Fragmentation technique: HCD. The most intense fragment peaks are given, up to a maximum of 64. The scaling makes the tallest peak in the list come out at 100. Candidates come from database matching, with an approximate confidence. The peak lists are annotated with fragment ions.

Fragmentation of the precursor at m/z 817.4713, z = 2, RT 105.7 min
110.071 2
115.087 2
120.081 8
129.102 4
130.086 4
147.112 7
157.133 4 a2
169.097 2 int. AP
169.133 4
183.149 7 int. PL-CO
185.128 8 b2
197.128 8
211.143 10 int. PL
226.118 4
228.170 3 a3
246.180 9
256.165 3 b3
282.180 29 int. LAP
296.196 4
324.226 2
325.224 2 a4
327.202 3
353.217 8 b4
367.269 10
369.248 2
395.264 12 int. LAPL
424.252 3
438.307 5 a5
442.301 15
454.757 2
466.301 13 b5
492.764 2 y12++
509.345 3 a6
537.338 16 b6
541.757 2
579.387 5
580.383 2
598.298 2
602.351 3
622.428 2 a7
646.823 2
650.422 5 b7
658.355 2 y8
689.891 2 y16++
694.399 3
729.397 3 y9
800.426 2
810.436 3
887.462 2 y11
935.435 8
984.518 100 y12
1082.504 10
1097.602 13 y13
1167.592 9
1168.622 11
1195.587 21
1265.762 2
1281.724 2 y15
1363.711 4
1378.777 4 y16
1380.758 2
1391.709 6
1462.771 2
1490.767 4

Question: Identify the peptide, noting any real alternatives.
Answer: ALAPLAIPSAAAAAAAAGR (near certain)